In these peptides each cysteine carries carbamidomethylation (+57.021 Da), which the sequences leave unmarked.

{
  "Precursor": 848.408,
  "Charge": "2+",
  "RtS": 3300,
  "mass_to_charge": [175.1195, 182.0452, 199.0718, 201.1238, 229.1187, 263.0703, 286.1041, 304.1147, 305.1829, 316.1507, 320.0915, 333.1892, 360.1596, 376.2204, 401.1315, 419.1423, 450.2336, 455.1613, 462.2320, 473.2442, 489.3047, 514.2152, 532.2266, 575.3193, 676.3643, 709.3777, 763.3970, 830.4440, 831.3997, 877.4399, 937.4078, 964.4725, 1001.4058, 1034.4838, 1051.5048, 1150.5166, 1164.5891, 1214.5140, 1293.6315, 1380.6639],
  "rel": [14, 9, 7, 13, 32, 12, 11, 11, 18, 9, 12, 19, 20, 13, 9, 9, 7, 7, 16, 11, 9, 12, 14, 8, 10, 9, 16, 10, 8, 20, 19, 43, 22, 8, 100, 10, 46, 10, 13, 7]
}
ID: LDSSELSSNSTIEGTR
How sure: 0.99
Elemental formula: C67H114N20O31 | Cleavages seen: 13 of 15 | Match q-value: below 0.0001 | Neutral mass: 1694.801 Da | Order not shown by the fragments: L1-D2, G14-T15
Ion assignments:
- y(1), 175.1195
- a(2), 201.1238
- b(2), 229.1187
- int. SSE-H2O, 286.1041
- int. SSE, 304.1147
- b(3), 316.1507
- y(3), 333.1892
- int. DSSE, 419.1423
- y(4), 462.2320
- b(5)-H2O, 514.2152
- b(5), 532.2266
- y(5), 575.3193
- y(6), 676.3643
- y(7), 763.3970
- y(8), 877.4399
- y(9), 964.4725
- y(10)-NH3, 1034.4838
- y(10), 1051.5048
- y(11), 1164.5891
- y(12), 1293.6315
- y(13), 1380.6639

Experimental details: The specimen is from Bombyx mori. Digested with trypsin. Setup: Orbitrap Exploris 480, HCD.